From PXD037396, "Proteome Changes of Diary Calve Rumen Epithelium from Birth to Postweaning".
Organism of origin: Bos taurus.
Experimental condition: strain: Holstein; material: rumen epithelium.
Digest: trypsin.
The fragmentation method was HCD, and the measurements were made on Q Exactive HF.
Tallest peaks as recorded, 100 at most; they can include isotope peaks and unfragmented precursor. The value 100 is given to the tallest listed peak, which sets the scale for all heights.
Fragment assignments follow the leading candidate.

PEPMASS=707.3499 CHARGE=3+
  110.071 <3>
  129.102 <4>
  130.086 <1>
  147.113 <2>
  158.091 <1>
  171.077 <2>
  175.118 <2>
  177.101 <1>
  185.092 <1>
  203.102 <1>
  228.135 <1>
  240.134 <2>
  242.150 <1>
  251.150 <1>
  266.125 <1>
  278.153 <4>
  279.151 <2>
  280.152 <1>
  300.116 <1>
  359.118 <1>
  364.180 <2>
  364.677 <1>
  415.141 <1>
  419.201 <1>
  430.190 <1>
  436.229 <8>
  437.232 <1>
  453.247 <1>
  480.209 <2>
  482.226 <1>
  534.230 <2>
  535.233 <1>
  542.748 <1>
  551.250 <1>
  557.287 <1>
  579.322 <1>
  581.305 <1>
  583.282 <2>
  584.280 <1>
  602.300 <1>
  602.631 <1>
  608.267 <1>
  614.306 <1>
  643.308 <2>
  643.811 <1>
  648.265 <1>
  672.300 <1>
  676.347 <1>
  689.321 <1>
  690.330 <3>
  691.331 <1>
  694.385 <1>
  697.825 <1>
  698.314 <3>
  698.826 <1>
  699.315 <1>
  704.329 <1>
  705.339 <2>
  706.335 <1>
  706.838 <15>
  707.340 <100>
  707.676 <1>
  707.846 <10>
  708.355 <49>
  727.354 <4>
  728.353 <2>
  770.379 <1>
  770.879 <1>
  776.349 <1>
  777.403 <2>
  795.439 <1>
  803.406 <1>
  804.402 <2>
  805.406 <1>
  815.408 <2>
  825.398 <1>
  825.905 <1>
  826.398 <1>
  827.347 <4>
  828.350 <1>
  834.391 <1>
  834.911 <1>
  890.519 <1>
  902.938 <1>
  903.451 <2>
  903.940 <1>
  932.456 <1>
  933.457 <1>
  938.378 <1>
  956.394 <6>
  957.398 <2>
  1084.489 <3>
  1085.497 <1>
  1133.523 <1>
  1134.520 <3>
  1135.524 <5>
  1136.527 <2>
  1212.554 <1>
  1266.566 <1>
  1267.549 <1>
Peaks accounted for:
110.07 imm. H
158.09 y1-17
175.12 y1
185.09 b2-18
203.10 b2
453.25 b4
482.23 y4
534.23 y9-17^2
542.75 y9^2
581.31 b5
583.28 y5
602.30 y15^3
602.63 y15^3 iso1
694.39 b6
698.31 y6
699.32 y6 iso1
705.34 y12-17^2
770.38 y13^2
770.88 y13^2 iso1
795.44 b7
825.40 y14-18^2
825.91 y14-17^2
827.35 y7
828.35 y7 iso1
890.52 b8-18
902.94 y15^2
938.38 y8-18
956.39 y8
957.40 y8 iso1
1084.49 y9
1085.50 y9 iso1
1212.55 y10
Assignment: TTIHQLTLQKEEDTSGYR (good, 90%)
Chemical formula: C90H146N26O33
Monoisotopic mass: 2119.0546 Da
Share of listed intensity explained: 16%
Bonds covered: 14 of 17
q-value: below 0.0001
Measured neutral mass: 2119.028 Da
Probable co-eluting peptide: RFDDAVVQSDMK (2+), giving y1 147.11, y2 278.15, b3 419.20, y4 480.21, y5 608.27, y6 707.34, b7 803.41, b10 1133.52